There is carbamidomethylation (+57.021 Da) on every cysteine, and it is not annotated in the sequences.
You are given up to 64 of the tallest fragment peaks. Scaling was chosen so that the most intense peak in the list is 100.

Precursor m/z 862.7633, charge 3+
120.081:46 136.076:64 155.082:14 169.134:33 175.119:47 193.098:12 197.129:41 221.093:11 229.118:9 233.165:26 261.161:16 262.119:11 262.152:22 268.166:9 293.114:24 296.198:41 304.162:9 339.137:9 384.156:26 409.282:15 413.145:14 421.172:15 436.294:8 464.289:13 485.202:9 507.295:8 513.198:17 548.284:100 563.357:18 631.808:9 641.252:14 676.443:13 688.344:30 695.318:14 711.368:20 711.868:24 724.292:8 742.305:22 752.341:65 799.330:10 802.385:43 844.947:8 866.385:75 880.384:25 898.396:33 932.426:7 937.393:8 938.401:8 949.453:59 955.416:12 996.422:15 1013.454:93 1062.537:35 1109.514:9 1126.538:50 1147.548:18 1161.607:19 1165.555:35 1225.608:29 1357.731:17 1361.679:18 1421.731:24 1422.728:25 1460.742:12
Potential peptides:
  GYYEQTGVGPLPVVLFNGM[Oxidation]PFER, 99%
Mods: oxidation on M19
Theoretical neutral mass: 2585.2624 Da
Precursor mass error: +2.2 ppm
Backbone bonds with an ion: 18 of 22
From protein: UDP-glucose:glycoprotein glucosyltransferase 1 (UGGT1, Q9NYU2)
Protein positions: 621-643
Residues whose order the peaks leave open: G1-Y2, P10-L11, P12-V13, P20-F21
Matched peaks: y1 at 175.119 | y2 at 304.162 | y4 at 548.284 | y5 at 695.318 | y6 at 752.341 | y7 at 866.385 | y8 at 1013.454 | y9 at 1126.538 | y10 at 1225.608 | y12 at 1421.731 | y12 2+ at 711.368 | y15 2+ at 844.947 | b2 at 221.093 | b3 at 384.156 | b4 at 513.198 | b5 at 641.252 | b6 at 742.305 | b7 at 799.330 | b8 at 898.396 | b9 at 955.416 | b11 at 1165.555 | b13 at 1361.679 | b14 at 1460.742 | y6-CH4SO at 688.344 | y7-CH4SO at 802.385 | y8-CH4SO at 949.453 | y8-NH3 at 996.422 | y9-CH4SO at 1062.537 | y9-NH3 at 1109.514 | y10-CH4SO at 1161.607 | y12-CH4SO at 1357.731 | b6-H2O at 724.292 | b8-H2O at 880.384 | b11-H2O at 1147.548 | a2 at 193.098 | a4 at 485.202 | int. GP at 155.082 | int. PV-CO at 169.134 | int. PV at 197.129 | int. LF-CO at 233.165 | int. LF at 261.161 | int. FN at 262.119 | int. GPL at 268.166 | int. YE at 293.114 | int. PVV at 296.198 | int. LPVV at 409.282 | int. YEQ at 421.172 | immonium F at 120.081 | immonium Y at 136.076 | y12 2+ isotope at 711.868 | y12 isotope at 1422.728

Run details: Organism: Homo sapiens. Peptides were produced with trypsin as the protease. The spectra were recorded with HCD fragmentation.